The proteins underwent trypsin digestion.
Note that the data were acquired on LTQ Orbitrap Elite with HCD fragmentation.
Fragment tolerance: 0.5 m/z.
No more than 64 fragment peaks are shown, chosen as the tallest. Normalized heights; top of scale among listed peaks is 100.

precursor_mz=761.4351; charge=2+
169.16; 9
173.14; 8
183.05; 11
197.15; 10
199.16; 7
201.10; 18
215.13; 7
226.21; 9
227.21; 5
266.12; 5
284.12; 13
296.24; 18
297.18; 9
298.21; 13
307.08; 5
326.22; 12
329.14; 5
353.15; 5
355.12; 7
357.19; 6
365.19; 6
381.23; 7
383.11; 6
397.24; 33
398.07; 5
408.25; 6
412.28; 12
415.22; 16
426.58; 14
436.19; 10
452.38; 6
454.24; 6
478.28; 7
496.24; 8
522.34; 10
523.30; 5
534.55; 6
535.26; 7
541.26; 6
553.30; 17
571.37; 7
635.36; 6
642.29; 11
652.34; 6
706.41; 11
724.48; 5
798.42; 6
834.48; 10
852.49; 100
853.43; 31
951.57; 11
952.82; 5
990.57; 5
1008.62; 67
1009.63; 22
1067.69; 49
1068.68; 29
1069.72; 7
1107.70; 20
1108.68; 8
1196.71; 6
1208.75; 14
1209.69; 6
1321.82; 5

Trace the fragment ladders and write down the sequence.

The 2+ precursor ion, m/z 761.4351, has neutral mass 1520.856 Da.

y series (read from the C-terminus; start 19.018, water plus a proton):
y2 284.12: +265.10 = a gap (could be H + K/Q, in either order)
y3 355.12: +71.00 = A
y4 412.28: +57.16 = G
y5 541.26: +128.98 = E
y6 642.29: +101.03 = T
y8 852.49: +210.20 = a gap (could be L/I + P, in either order)
y9 951.57: +99.08 = V
y10 1008.62: +57.05 = G
y11 1107.70: +99.08 = V
y12 1208.75: +101.05 = T
y13 1321.82: +113.07 = L/I
Remainder from the last y ion to MH+: 200.04 = a gap (could be A + E, or C + P, or L/I + S, or T + V, in either order)

We read the b series from the N-terminus, starting from a proton (1.007):
b2 201.10: +200.09 = a gap (could be A + E, or C + P, or L/I + S, or T + V, in either order)
b4 415.22: +214.12 = a gap (could be D + V, or L/I + T, in either order)
b? 571.37: +156.15 = a gap (could be R, or G + V, in either order)

So far the sequence reads [200.09 Da]LTVGV[210.20 Da]TEGA[265.10 Da], with masses in place of the unread parts. Mass does not tell L from I, so L stands for either.

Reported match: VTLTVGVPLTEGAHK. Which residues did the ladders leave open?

200.09: VT, 200.116 by calculation
210.20: PL, 210.137 by calculation
265.10: HK, 265.154 by calculation
Total: 1520.856 Da calculated, 1520.856 Da from the precursor.

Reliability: 99%
Peak identities: 173.14 [a2]; 183.05 [b2-H2O]; 201.10 [b2]; 266.12 [y2-H2O]; 284.12 [y2]; 296.24 [b3-H2O]; 355.12 [y3]; 397.24 [b4-H2O]; 398.07 [b4-H2O isotope]; 412.28 [y4]; 415.22 [b4]; 496.24 [b5-H2O]; 541.26 [y5]; 553.30 [b6-H2O]; 571.37 [b6]; 642.29 [y6]; 834.48 [y8-H2O]; 852.49 [y8]; 853.43 [y8 isotope]; 951.57 [y9]; 990.57 [y10-H2O]; 1008.62 [y10]; 1009.63 [y10 isotope]; 1107.70 [y11]; 1108.68 [y11 isotope]; 1208.75 [y12]; 1209.69 [y12 isotope]; 1321.82 [y13]